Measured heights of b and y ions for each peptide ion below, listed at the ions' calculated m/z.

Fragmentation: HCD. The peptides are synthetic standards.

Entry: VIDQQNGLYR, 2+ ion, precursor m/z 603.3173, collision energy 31
175.119 9 y1
213.160 21 b2
328.187 6 b3
338.182 11 y2
439.728 2 y7 2+
451.266 3 y3
456.245 1 b4
497.241 1 y8 2+
508.288 12 y4
553.783 2 y9 2+
584.304 1 b5
622.331 24 y5
750.389 25 y6
878.448 23 y7
993.475 100 y8
1106.559 7 y9

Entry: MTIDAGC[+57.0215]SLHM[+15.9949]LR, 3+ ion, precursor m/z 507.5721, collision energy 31
175.119 9 y1
233.095 33 b2
288.203 8 y2
435.238 13 y3
466.726 4 y7 2+
495.236 30 y8 2+
530.755 70 y9 2+
572.297 32 y4
588.268 100 y10 2+
644.810 55 y11 2+
685.381 14 y5
695.334 31 y12 2+
772.413 24 y6
932.444 9 y7
989.466 16 y8
1060.503 4 y9
1175.530 18 y10

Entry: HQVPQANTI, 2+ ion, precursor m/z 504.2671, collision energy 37
132.102 14 y1
231.627 8 b4 2+
233.150 22 y2
266.125 61 b2
295.656 8 b5 2+
331.174 3 b6 2+
365.193 100 b3
438.720 2 b8 2+
462.246 5 b4
590.305 32 b5
643.341 2 y6
661.342 17 b6
775.385 9 b7

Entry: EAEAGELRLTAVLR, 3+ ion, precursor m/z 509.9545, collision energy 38
175.119 38 y1
201.087 19 b2
288.203 7 y2
330.130 2 b3
387.271 7 y3
414.774 8 y7 2+
458.309 14 y4
471.316 68 y8 2+
535.838 12 y9 2+
559.356 17 y5
564.348 100 y10 2+
599.867 90 y11 2+
664.388 42 y12 2+
672.440 18 y6
699.907 10 y13 2+

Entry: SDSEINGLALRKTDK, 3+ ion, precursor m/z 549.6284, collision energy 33
147.113 16 y1
203.066 79 b2
262.140 10 y2
290.098 14 b3
363.187 9 y3
416.256 5 y7 2+
419.141 8 b4
472.798 4 y8 2+
491.282 4 y4
501.309 25 y9 2+
558.330 85 y10 2+
614.872 93 y11 2+
647.383 7 y5
679.394 28 y12 2+
722.910 100 y13 2+
760.468 10 y6
780.423 14 y14 2+
831.505 21 y7
944.589 5 y8
1001.610 14 y9
1115.653 16 y10
1228.737 3 y11

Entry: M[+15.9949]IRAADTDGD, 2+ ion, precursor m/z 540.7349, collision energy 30
134.045 59 y1
191.066 100 y2
261.127 9 b2
306.093 29 y3
337.668 20 b6 2+
388.192 20 b7 2+
407.141 9 y4
417.228 10 b3
445.705 34 b8 2+
474.216 16 b9 2+
488.265 8 b4
559.302 40 b5
674.329 97 b6
775.377 58 b7
820.343 8 y8
890.404 86 b8
947.425 21 b9

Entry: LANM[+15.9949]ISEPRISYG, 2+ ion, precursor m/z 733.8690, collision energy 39
185.128 18 b2
239.103 6 y2
299.171 33 b3
446.207 11 b4
595.320 3 y5
692.373 100 y6
821.415 9 y7
908.447 55 y8
1021.531 25 y9
1168.567 1 y10

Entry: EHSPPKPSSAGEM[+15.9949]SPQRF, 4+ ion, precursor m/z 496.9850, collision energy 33
166.086 10 y1
226.119 3 b6 3+
267.109 40 b2
274.153 33 y4 2+
317.669 4 y5 2+
322.187 8 y2
338.674 1 b6 2+
354.141 19 b3
391.187 1 y6 2+
450.246 18 y3
451.194 2 b4
474.233 3 b9 2+
509.751 4 b10 2+
512.249 2 y14 3+
538.262 14 b11 2+
547.299 100 y4
602.783 23 b12 2+
634.331 37 y5
655.296 2 y12 2+
676.301 3 b13 2+
781.366 2 y6

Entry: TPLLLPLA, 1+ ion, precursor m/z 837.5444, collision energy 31
199.108 6 b2
300.192 33 y3
312.192 55 b3
413.276 12 y4
425.276 100 b4
538.360 35 b5

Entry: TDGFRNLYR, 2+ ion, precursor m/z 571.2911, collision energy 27
175.119 8 y1
217.082 2 b2
338.182 1 y2
463.254 100 y7 2+
565.309 3 y4
804.400 2 b7
967.463 5 b8

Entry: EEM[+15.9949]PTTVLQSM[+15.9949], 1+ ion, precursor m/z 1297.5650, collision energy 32
166.053 27 y1
253.085 89 y2
381.144 27 y3
406.128 100 b3
494.228 48 y4
705.276 27 b6
804.344 79 b7
892.444 52 y8
917.428 25 b8

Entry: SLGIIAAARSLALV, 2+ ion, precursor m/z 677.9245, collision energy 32
118.086 4 y1
201.123 36 b2
231.170 25 y2
258.145 97 b3
302.207 2 y3
371.229 46 b4
427.266 2 b9 2+
470.782 5 b10 2+
484.313 9 b5
555.350 3 b6
562.843 2 b12 2+
658.425 8 y6
729.462 20 y7
800.499 42 y8
853.525 7 b9
871.536 91 y9
940.557 7 b10
984.620 100 y10
1053.641 12 b11
1097.704 6 y11
1124.679 39 b12
1154.726 24 y12
1237.763 5 b13